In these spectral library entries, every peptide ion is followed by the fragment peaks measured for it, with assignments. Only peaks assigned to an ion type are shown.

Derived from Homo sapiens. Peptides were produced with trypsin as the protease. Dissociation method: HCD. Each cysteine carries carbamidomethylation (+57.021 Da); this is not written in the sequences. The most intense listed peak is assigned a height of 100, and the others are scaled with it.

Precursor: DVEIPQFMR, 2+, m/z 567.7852
[
peak_mz: 102.06 I: 1 annotation: immonium E
peak_mz: 175.12 I: 2 annotation: y1
peak_mz: 187.11 I: 53 annotation: a2
peak_mz: 215.10 I: 37 annotation: b2
peak_mz: 226.12 I: 3 annotation: int(PQ)
peak_mz: 316.15 I: 1 annotation: a3
peak_mz: 339.67 I: 7 annotation: y5^2
peak_mz: 344.15 I: 40 annotation: b3
peak_mz: 453.23 I: 1 annotation: y3
peak_mz: 661.31 I: 3 annotation: y5-NH3
peak_mz: 678.34 I: 100 annotation: y5
peak_mz: 791.42 I: 14 annotation: y6
peak_mz: 920.47 I: 26 annotation: y7
]
Reliability: 0.99

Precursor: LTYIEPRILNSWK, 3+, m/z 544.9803
[
peak_mz: 129.10 I: 14 annotation: y1-H2O
peak_mz: 130.09 I: 10 annotation: y1-NH3
peak_mz: 136.08 I: 30 annotation: immonium Y
peak_mz: 147.11 I: 17 annotation: y1
peak_mz: 159.09 I: 27 annotation: immonium W
peak_mz: 187.15 I: 38 annotation: a2
peak_mz: 197.13 I: 5 annotation: b2-H2O
peak_mz: 215.14 I: 31 annotation: b2
peak_mz: 228.14 I: 3 annotation: int(LN)
peak_mz: 237.12 I: 14 annotation: int(TY-CO)
peak_mz: 243.14 I: 7 annotation: int(IE)
peak_mz: 249.16 I: 21 annotation: int(YI-CO)
peak_mz: 265.12 I: 8 annotation: int(TY)
peak_mz: 277.16 I: 8 annotation: int(YI)
peak_mz: 333.19 I: 10 annotation: y2
peak_mz: 360.20 I: 8 annotation: b3-H2O
peak_mz: 378.20 I: 4 annotation: b3
peak_mz: 420.23 I: 7 annotation: y3
peak_mz: 507.30 I: 46 annotation: y8^2
peak_mz: 534.27 I: 5 annotation: y4
peak_mz: 562.82 I: 4 annotation: y9-H2O^2
peak_mz: 571.82 I: 14 annotation: y9^2
peak_mz: 628.37 I: 39 annotation: y10^2
peak_mz: 647.36 I: 3 annotation: y5
peak_mz: 681.41 I: 4 annotation: int(PRILNS)
peak_mz: 700.89 I: 3 annotation: y11-H2O^2
peak_mz: 701.39 I: 6 annotation: y11-NH3^2
peak_mz: 709.90 I: 100 annotation: y11^2
peak_mz: 751.42 I: 6 annotation: y12-H2O^2
peak_mz: 760.42 I: 57 annotation: y12^2
peak_mz: 1013.60 I: 17 annotation: y8
peak_mz: 1142.64 I: 9 annotation: y9
peak_mz: 1255.72 I: 5 annotation: y10
]
Reliability: 0.99

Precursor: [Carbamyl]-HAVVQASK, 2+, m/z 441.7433
[
peak_mz: 129.10 I: 100 annotation: y1-H2O
peak_mz: 130.09 I: 59 annotation: y1-NH3
peak_mz: 147.11 I: 74 annotation: y1
peak_mz: 153.08 I: 64 annotation: a1
peak_mz: 181.07 I: 42 annotation: b1
peak_mz: 216.13 I: 29 annotation: y2-H2O
peak_mz: 234.14 I: 77 annotation: y2
peak_mz: 252.11 I: 37 annotation: b2
peak_mz: 270.18 I: 14 annotation: int(AVV)
peak_mz: 299.17 I: 14 annotation: int(VQA)
peak_mz: 305.18 I: 63 annotation: y3
peak_mz: 327.20 I: 16 annotation: int(VVQ)
peak_mz: 351.18 I: 23 annotation: b3
peak_mz: 398.24 I: 15 annotation: int(AVVQ)
peak_mz: 415.23 I: 18 annotation: y4-H2O
peak_mz: 416.21 I: 29 annotation: y4-NH3
peak_mz: 433.24 I: 22 annotation: y4
peak_mz: 450.25 I: 20 annotation: b4
peak_mz: 532.31 I: 75 annotation: y5
peak_mz: 561.28 I: 16 annotation: b5-NH3
peak_mz: 631.38 I: 44 annotation: y6
peak_mz: 702.41 I: 65 annotation: y7
]
Reliability: 0.99

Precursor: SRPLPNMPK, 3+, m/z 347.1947
[
peak_mz: 129.10 I: 25 annotation: y1-H2O
peak_mz: 130.09 I: 7 annotation: y1-NH3
peak_mz: 147.11 I: 27 annotation: y1
peak_mz: 212.10 I: 34 annotation: int(PN)
peak_mz: 226.15 I: 18 annotation: y2-H2O
peak_mz: 227.11 I: 54 annotation: b2-NH3
peak_mz: 244.14 I: 32 annotation: b2
peak_mz: 244.17 I: 61 annotation: y2
peak_mz: 276.17 I: 5 annotation: b5^2
peak_mz: 293.65 I: 16 annotation: y5^2
peak_mz: 341.19 I: 18 annotation: b3
peak_mz: 343.15 I: 9 annotation: int(PNM)
peak_mz: 375.20 I: 18 annotation: y3
peak_mz: 426.28 I: 57 annotation: a4
peak_mz: 454.28 I: 100 annotation: b4
peak_mz: 472.22 I: 5 annotation: y4-NH3
peak_mz: 489.25 I: 17 annotation: y4
peak_mz: 569.27 I: 20 annotation: y5-NH3
peak_mz: 586.30 I: 29 annotation: y5
peak_mz: 665.37 I: 19 annotation: b6
]
Reliability: 0.99